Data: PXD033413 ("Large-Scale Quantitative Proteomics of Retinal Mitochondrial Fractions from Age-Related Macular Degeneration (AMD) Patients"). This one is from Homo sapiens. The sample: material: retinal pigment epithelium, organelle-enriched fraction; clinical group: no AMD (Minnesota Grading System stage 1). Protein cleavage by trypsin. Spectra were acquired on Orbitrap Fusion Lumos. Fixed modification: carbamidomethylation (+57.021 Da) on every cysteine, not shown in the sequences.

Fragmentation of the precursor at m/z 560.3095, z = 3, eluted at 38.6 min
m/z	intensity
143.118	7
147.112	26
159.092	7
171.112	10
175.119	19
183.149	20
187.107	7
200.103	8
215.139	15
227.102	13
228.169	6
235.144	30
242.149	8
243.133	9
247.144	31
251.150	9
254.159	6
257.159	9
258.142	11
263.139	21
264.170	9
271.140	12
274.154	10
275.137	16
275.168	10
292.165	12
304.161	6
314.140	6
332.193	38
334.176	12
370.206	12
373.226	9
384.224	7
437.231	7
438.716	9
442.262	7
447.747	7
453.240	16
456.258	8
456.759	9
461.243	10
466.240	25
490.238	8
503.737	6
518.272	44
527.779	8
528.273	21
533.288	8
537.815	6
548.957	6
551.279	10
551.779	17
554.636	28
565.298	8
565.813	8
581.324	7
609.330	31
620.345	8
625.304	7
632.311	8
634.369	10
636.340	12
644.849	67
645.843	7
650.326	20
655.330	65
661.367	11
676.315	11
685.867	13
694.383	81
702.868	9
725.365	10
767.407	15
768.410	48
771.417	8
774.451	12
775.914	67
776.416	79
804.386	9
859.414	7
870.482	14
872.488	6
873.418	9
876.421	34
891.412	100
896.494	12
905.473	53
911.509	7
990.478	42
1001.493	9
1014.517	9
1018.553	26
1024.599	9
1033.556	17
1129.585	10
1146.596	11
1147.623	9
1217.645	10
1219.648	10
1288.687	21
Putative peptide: KYVAAQLHLHWGQK
Match probability: 0.99
Next best: n/a
Mods: none | Monoisotopic mass: 1677.9103 Da | Error: -2.2 ppm | Explained intensity: 61% | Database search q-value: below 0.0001
Peak labels:
147.112: y1
275.168: y2
332.193: y3
518.272: y4
655.330: y5
768.410: y6
905.473: y7
453.240: y7 2+
1018.553: y8
1217.645: y10
609.330: y10 2+
1288.687: y11
644.849: y11 2+
694.383: y12 2+
775.914: y13 2+
292.165: b2
661.367: b6
774.451: b7
911.509: b8
456.258: b8 2+
1024.599: b9
581.324: b10 2+
257.159: y2-H2O
258.142: y2-NH3
1129.585: y9-NH3
565.298: y9-NH3 2+
636.340: y11-NH3 2+
685.867: y12-NH3 2+
767.407: y13-NH3 2+
274.154: b2-H2O
275.137: b2-NH3
373.226: b3-H2O
447.747: b8-NH3 2+
264.170: a2
554.636: prec-NH3 3+
143.118: int. VA-CO
171.112: int. VA
200.103: int. AQ
235.144: int. YV-CO
242.149: int. QL
251.150: int. LH
263.139: int. YV
271.140: int. AAQ
334.176: int. YVA
370.206: int. VAAQ
384.224: int. AAQL
437.231: int. LHW
159.092: imm W
456.759: b8 2+ iso1
776.416: y13 2+ iso1
Apparently also in the isolation window: KVSQWWER/2 at m/z 559.79, with y1 175.119, b2 228.169, y2 304.161, y3 490.238, y4 676.315, y6 891.412, y7 990.478